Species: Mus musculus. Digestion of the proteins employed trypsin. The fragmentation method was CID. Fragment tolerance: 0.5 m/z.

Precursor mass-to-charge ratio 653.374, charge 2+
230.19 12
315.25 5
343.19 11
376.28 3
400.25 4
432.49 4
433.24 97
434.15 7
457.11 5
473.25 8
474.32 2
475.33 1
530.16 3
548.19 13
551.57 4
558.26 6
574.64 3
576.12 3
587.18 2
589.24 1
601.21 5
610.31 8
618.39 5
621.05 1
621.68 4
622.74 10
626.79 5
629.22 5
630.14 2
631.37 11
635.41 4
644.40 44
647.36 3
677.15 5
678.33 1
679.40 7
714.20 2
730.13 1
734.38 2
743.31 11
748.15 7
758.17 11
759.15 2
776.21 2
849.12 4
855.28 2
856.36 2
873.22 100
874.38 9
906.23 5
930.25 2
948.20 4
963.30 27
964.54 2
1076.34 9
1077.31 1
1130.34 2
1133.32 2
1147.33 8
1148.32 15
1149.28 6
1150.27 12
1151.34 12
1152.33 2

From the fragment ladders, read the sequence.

The precursor ion (m/z 653.374, charge 2+) has a neutral mass of 1304.733 Da.

Series: y; read from: C-terminus; start: water plus a proton (19.018):
y1 376.28: +357.26 = K(+229.16)
y2 433.24: +56.96 = G
y3 548.19: +114.95 = D
y4 677.15: +128.96 = E
y5 748.15: +71.00 = A
y7 906.23: +158.08 = tentatively A + S, or G + T, order unknown
y8 963.30: +57.07 = G
MH+ exceeds the last y ion by 342.44, corresponding to L/I with the terminal +229.16

In the b series, reading runs from the N-terminus and begins at a proton (1.007):
b1 343.19: +342.18 = L/I with the terminal +229.16
b2 400.25: +57.06 = G
b3 457.11: +56.86 = G
b4 558.26: +101.15 = T
b5 629.22: +70.96 = A
b6 758.17: +128.95 = E
b7 873.22: +115.05 = D
b8 930.25: +57.03 = G
How far from the last b ion to MH+ minus water? 357.48 = K(+229.16)

Spectrum assigned to (tmt)-LGGTAEDGK(tmt) (calc. 1304.734 Da). The masses do not tell L from I, so that choice is not read from the ladders.

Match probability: 99%
Labelled peaks: 343.19 [b1] | 376.28 [y1] | 400.25 [b2] | 433.24 [y2] | 434.15 [y2 isotope] | 457.11 [b3] | 548.19 [y3] | 558.26 [b4] | 601.21 [a5] | 629.22 [b5] | 630.14 [b5 isotope] | 644.40 [precursor-18^2+] | 677.15 [y4] | 678.33 [y4 isotope] | 748.15 [y5] | 758.17 [b6] | 759.15 [b6 isotope] | 855.28 [b7-18] | 873.22 [b7] | 874.38 [b7 isotope] | 906.23 [y7] | 930.25 [b8] | 963.30 [y8]